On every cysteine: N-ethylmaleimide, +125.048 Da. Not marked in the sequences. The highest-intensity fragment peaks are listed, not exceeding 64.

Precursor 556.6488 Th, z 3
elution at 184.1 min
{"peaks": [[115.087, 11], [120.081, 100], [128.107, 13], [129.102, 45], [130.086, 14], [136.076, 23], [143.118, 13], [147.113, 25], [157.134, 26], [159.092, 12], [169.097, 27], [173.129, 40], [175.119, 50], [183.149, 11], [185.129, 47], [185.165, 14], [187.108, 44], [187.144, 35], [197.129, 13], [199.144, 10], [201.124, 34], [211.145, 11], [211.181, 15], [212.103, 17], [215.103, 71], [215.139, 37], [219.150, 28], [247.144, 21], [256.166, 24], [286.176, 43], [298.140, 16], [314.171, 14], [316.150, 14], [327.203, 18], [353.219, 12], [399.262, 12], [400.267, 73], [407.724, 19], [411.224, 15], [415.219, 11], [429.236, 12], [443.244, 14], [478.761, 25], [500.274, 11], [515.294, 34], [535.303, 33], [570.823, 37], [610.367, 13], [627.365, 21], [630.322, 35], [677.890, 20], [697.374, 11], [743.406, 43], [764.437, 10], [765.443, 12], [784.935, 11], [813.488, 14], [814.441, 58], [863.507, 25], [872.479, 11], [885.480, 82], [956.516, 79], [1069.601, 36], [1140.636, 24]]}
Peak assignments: 175.119 y1+ +R, 400.267 y3+ +PK, 515.294 y4+ +D, 630.322 y5+ +D, 743.406 y6+ +L, 814.441 y7+ +A, 407.724 y7++, 885.480 y8+ +A, 443.244 y8++, 956.516 y9+ +A, 478.761 y9++, 1069.601 y10+ +L, 535.303 y10++, 1140.636 y11+ +A, 570.823 y11++, 627.365 y12++ +L, 677.890 y13++ +T, 784.935 y15++ +DV, 215.103 b2+ +VD, 314.171 b3+ +V, 415.219 b4+ +T, 187.108 a2+, 286.176 a3+, 157.134 int LA-CO, 173.129 int VT-CO, 185.129 int LA, 187.144 int TL-CO, 197.129 int TL-H2O, 201.124 int VT, 215.139 int TL, 256.166 int ALA, 298.140 int DVT-H2O, 316.150 int DVT, 327.203 int ALAA, 399.262 int TLAL, 429.236 int DVTL
Putative peptide: VDVTLALAAALDDPKR, 0.99
Error: -0.5 ppm; Explained intensity: 69%; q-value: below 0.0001; Source protein: MMS19 nucleotide excision repair protein (Mms19, Q95U54); Organism: Drosophila melanogaster; Observed mass: 1666.925 Da; Order taken from the database: P14-K15

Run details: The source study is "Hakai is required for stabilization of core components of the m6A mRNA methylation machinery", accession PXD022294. The sample was obtained from Drosophila melanogaster. Protease used: trypsin. For these measurements the instrument was Q Exactive Plus and fragmentation was done by HCD.